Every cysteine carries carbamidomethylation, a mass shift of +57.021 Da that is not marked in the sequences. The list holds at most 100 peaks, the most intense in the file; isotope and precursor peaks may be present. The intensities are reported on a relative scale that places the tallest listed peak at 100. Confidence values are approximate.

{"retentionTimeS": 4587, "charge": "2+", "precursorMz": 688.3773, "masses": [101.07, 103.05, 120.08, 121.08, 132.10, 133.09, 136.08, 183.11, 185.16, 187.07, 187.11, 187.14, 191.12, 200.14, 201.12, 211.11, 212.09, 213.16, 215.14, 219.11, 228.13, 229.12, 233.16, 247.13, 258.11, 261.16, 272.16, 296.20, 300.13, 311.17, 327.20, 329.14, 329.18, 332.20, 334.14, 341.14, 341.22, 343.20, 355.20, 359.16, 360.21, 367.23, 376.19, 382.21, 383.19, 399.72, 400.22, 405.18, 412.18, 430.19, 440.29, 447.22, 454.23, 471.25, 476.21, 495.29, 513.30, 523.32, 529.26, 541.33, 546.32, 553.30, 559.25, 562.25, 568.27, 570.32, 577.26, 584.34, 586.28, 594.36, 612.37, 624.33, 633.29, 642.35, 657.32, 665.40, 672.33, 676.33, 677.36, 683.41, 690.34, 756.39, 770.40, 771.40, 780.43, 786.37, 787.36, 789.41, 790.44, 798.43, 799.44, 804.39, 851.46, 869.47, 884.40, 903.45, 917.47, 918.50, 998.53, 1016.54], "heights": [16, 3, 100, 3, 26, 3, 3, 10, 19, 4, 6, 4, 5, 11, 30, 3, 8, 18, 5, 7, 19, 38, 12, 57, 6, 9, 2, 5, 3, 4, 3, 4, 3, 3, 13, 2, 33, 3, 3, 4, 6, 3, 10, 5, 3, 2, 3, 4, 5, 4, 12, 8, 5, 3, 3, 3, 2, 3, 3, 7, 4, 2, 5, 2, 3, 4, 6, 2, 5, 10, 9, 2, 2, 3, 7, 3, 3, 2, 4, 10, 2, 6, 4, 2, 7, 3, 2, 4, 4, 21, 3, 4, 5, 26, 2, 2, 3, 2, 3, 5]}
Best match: IVQVTAADAFLDL 99%
PTMs: none
Precursor error: +0.4 ppm
Backbone bonds with an ion: 11 of 12
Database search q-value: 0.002
Assignments: 120.08 imm F, 247.13 y2, 229.12 y2-H2O, 341.22 b3, 201.12 internal VT, 869.47 b9, 132.10 y1, 798.43 b8, 228.13 internal VQ, 185.16 a2, 213.16 b2, 101.07 imm Q, 334.14 internal DAF, 440.29 b4, 233.16 internal FL-CO, 200.14 internal VQ-CO, 594.36 b6-H2O, 683.41 b7, 183.11 internal VT-H2O, 376.19 internal FLD, 261.16 internal FL, 612.37 b6, 447.22 internal DAFL, 780.43 b8-H2O, 541.33 b5, 219.11 internal AF, 258.11 internal AAD, 360.21 y3, 851.46 b9-H2O, 191.12 internal AF-CO, 1016.54 b10, 311.17 internal QVT-H2O, 187.07 internal AD, 329.14 internal AADA, 359.16 internal TAAD, 405.18 internal ADAF, 799.44 b8 M+1, 327.20 internal VQV, 523.32 b5-H2O, 329.18 internal QVT, 332.20 internal AFL, 400.22 internal QVTA, 998.53 b10-H2O, 343.20 internal VTAA, 665.40 b7-H2O, 121.08 imm F M+1, 272.16 internal VTA

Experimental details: Sample origin: Sus scrofa domesticus. The sample: material: cerebellar synaptosome AMPA receptor complexes; treatment: GluA4 nanobody (Nb74) pull-down. Enzymatic digestion was performed using trypsin. Spectra from Q Exactive Plus, fragmentation method HCD.